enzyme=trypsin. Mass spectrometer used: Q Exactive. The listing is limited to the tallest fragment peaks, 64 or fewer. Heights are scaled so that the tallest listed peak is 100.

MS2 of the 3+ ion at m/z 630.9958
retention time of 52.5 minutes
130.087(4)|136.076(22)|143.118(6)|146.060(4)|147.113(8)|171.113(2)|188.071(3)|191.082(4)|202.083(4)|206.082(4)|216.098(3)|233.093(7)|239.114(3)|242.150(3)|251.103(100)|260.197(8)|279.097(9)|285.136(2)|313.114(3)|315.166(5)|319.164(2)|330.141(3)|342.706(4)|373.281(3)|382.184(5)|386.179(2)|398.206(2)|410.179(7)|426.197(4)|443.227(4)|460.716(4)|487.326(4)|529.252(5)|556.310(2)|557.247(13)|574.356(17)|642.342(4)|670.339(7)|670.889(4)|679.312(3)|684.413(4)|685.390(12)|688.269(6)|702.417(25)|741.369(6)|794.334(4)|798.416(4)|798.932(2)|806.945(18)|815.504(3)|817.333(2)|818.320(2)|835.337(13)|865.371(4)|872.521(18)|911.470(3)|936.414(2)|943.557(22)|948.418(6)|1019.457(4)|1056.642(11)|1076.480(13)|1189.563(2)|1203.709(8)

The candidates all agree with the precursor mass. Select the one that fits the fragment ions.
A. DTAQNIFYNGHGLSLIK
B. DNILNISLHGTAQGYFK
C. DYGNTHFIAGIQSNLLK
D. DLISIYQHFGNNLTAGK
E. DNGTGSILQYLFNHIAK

Answer: C
Match counts for b and y ions: 3 for A, 2 for B, 20 for C, 1 for D and 1 for E.

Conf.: confident
Fragment annotation:
251.103 a2
702.417 y6
943.557 y9
136.076 immonium Y
806.945 y15^2
872.521 y8
574.356 y5
1076.480 b10
835.337 b7
685.390 y6-NH3
1056.642 y10
279.097 b2
1203.709 y11
260.197 y2
147.113 y1
410.179 internal GNTH
143.118 internal GI-CO
948.418 b8
688.269 b6
315.166 internal SNL
130.087 y1-NH3
1019.457 b9
487.326 y4
202.083 internal SN
342.706 y6-H2O^2
670.889 y12^2
443.227 internal IQSN
815.504 y7
242.150 internal IQ
330.141 internal QSN
373.281 y3
216.098 internal NT
239.114 internal TH
285.136 internal HF
817.333 b7-H2O
386.179 internal THF
171.113 internal GI
1189.563 b11
Another precursor seems to contribute: EMTQLVQQAADSLC[Carbamidomethyl]DGK, charge 3, m/z 631.96; its peaks: y3 319.164, y6 679.312, y7 794.334, y8 865.371, y9 936.414